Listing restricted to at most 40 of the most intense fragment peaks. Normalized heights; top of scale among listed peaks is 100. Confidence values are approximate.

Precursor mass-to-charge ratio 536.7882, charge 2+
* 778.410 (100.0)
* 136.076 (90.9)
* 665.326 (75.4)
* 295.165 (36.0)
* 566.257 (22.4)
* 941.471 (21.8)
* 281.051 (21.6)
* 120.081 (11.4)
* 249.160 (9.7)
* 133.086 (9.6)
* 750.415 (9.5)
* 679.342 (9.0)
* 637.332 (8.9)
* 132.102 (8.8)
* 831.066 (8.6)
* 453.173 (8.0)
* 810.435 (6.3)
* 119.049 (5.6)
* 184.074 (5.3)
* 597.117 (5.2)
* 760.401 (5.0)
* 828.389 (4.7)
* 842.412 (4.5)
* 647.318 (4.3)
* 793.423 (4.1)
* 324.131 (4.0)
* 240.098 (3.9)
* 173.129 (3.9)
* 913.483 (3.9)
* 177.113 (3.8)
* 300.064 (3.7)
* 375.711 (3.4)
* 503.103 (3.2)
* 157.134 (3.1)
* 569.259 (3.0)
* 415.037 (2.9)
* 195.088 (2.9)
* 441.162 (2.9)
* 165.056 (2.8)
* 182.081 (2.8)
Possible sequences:
#1 GHEELVLYL 99%
Modified residues: none | Formula: C50H77N11O15 | Share of listed intensity explained: 73% | Cleavages seen: 7 of 8 | Neutral mass: 1071.562 Da
Peak annotations: 132.102: y1, 136.076: imm(Y), 195.088: b2, 295.165: y2, 324.131: b3, 453.173: b4, 566.257: b5, 637.332: a6, 647.318: b6-H2O, 665.326: b6, 750.415: a7, 760.401: b7-H2O, 778.410: b7, 913.483: a8, 941.471: b8

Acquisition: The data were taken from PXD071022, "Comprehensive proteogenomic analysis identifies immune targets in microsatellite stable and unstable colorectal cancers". The material is from Homo sapiens. Sample conditions: material: primary tumor tissue (colon); clinical group: colorectal adenocarcinoma; extract: HLA class I peptides (W6/32 immunoprecipitation). No protease digestion was performed before the peptides were measured. Mass spectrometer used: Orbitrap Ascend.